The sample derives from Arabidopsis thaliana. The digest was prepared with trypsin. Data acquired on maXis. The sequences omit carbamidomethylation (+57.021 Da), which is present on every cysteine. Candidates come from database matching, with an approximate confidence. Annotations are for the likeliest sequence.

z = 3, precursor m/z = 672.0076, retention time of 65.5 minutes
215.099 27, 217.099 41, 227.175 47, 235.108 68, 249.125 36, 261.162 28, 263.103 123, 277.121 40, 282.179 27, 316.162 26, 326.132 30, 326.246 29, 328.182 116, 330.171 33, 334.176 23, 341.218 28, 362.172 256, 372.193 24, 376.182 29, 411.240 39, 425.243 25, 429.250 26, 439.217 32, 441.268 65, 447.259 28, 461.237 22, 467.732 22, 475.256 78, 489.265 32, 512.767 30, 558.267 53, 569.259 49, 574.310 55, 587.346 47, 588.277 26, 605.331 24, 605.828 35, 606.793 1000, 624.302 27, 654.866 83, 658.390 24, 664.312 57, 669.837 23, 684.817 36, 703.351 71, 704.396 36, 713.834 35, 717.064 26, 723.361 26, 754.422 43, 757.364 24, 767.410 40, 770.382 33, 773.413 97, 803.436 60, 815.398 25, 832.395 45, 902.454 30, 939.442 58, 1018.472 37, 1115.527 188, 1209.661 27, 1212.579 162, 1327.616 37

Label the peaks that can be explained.
IL internal (227.18), a2 (235.11), b2 (263.10), VIL internal (326.25), a3 (334.18), b3 (362.17), DVIL internal (441.27), a4 (447.26), b4 (475.26), y8^2+ (558.27), y4 (574.31), y9^2+ (606.79), y10^2+ (664.31), y5 (703.35), y11^2+ (713.83), y12^2+ (770.38), y6 (832.40), y7 (1018.47), y8 (1115.53), y9 (1212.58), y10 (1327.62)

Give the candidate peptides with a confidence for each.
FDVILVDPPWEEYVHR
Confidence: very high, 99%
Other candidates: n/a